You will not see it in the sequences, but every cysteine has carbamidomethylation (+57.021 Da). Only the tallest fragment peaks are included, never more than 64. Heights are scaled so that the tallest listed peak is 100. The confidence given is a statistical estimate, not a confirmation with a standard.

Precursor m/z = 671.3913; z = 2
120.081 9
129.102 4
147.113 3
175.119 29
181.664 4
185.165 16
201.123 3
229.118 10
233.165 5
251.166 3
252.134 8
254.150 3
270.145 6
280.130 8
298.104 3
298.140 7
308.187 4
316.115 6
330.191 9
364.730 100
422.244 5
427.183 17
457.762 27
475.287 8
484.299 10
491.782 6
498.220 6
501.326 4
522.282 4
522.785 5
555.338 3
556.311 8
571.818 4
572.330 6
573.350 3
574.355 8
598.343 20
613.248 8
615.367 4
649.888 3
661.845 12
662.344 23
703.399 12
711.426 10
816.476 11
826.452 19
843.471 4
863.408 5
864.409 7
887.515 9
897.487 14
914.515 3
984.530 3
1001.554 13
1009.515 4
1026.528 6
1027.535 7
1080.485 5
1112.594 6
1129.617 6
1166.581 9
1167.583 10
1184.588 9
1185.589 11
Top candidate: VIQNALEVSQLK 0.99
Theoretical neutral mass: 1340.7664 Da | Precursor mass error: +1.3 ppm | Explained intensity: 17% | Protein: Uncharacterized protein Rv0487 (Rv0487, P9WKU9) | Position in protein: 11-22 | Organism: Mycobacterium tuberculosis
Ion assignments: 185.165 -> a2; 1001.554 -> y9; 703.399 -> y6; 816.476 -> y7; 887.515 -> y8; 475.287 -> y4; 574.355 -> y5; 556.311 -> y10-H2O++; 1112.594 -> y10-NH3; 1129.617 -> y10; 129.102 -> y1-H2O; 147.113 -> y1; 984.530 -> y9-NH3

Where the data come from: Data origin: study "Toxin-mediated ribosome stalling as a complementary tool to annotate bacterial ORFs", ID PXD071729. The biological source of the sample is Mycobacterium tuberculosis H37Rv. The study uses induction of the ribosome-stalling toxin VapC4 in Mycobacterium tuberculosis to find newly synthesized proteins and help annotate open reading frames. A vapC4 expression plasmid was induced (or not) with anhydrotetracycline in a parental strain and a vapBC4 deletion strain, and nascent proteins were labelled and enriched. Digestion was done with trypsin. Mass spectrometer used: Orbitrap Eclipse.